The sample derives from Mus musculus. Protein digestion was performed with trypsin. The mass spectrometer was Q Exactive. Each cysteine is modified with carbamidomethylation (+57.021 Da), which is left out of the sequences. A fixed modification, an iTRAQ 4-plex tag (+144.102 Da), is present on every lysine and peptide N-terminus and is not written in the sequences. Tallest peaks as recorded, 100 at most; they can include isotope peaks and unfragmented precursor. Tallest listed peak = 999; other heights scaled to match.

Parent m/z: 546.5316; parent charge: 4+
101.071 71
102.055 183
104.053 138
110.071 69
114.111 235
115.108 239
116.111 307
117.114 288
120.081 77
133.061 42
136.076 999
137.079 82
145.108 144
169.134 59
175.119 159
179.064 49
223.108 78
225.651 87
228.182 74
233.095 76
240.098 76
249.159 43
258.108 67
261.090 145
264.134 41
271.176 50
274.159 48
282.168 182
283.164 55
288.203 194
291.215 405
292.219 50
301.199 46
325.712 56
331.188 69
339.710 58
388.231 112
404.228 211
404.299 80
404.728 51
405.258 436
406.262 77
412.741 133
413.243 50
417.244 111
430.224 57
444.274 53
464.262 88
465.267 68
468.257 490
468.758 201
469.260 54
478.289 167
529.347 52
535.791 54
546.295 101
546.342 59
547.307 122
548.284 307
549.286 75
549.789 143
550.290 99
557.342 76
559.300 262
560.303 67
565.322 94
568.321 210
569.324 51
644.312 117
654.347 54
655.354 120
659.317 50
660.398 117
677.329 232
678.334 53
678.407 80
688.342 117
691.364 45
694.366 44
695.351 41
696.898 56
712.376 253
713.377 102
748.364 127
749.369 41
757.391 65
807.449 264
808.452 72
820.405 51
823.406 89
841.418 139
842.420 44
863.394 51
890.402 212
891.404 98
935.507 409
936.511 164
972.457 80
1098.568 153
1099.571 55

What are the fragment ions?
291.215: y1
405.258: y2
568.321: y3
655.354: y4
712.376: y5
841.418: y6
972.457: y7
282.168: b1
478.289: b3
565.322: b4
283.164: b4 2+
678.407: b5
339.710: b5 2+
807.449: b6
404.228: b6 2+
935.507: b7
468.257: b7 2+
1098.568: b8
549.789: b8 2+
388.231: y2-NH3
694.366: y5-H2O
695.351: y5-NH3
823.406: y6-H2O
274.159: b4-H2O 2+
660.398: b5-H2O
233.095: internal ME-CO
240.098: internal EQ-H2O
258.108: internal EQ
261.090: internal ME
654.347: internal PVSLEQ
101.071: immonium Q
102.055: immonium E
104.053: immonium M
110.071: immonium H
136.076: immonium Y
145.108: intact tag
114.111: reporter ion
115.108: reporter ion
116.111: reporter ion
117.114: reporter ion
137.079: immonium Y M+1
292.219: y1 M+1
404.728: b6 2+ M+1
406.262: y2 M+1
468.758: b7 2+ M+1
469.260: b7 2+ M+2
550.290: b8 2+ M+1
569.324: y3 M+1
713.377: y5 M+1
808.452: b6 M+1
842.420: y6 M+1
936.511: b7 M+1
1099.571: b8 M+1

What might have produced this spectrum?
* HPVSLEQYLMEGSYNK: 0.99

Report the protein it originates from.
26S proteasome non-ATPase regulatory subunit 8 (Psmd8, Q9CX56), residues 231 to 246.

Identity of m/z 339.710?
The identity of the m/z 339.710 peak is b5 2+: the first 5 residues (HPVSL), charge 2+.

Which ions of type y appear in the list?
y1, y2, y3, y4, y5, y6 and y7.